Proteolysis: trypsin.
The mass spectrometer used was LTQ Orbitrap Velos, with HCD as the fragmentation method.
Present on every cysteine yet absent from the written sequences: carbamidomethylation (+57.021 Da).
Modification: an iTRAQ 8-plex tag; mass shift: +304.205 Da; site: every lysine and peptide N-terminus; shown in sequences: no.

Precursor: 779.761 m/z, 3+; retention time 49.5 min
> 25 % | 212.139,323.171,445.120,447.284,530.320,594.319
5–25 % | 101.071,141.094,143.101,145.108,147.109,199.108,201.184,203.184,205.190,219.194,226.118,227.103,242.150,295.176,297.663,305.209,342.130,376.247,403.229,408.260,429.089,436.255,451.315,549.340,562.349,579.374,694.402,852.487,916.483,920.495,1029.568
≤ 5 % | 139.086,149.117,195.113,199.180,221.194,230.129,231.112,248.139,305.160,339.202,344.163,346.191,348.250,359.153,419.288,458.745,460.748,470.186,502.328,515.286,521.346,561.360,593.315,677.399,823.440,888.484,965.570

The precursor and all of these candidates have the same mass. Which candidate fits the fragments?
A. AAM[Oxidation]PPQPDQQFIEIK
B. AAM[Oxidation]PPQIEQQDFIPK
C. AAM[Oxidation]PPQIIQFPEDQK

C. In terms of matched b and y ions, the counts are 5 for A, 6 for B and 11 for C.

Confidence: secure
Assignments: 451.315 is y1 | 579.374 is y2 | 694.402 is y3 | 823.440 is y4 | 920.495 is y5 | 460.748 is y5^2 | 376.247 is b1 | 447.284 is b2 | 594.319 is b3 | 916.483 is b6 | 1029.568 is b7 | 561.360 is y2-H2O | 562.349 is y2-NH3 | 530.320 is b3-CH4SO | 852.487 is b6-CH4SO | 965.570 is b7-CH4SO | 348.250 is a1 | 419.288 is a2 | 888.484 is a6 | 195.113 is PP internal | 199.108 is PE-CO internal | 226.118 is PQ internal | 227.103 is PE internal | 242.150 is QI internal | 323.171 is PPQ internal | 339.202 is PQI internal | 342.130 is PED internal | 436.255 is PPQI internal | 470.186 is PEDQ internal | 549.340 is PPQII internal | 677.399 is PPQIIQ internal | 101.071 is imm(Q) | 305.209 is cleaved tag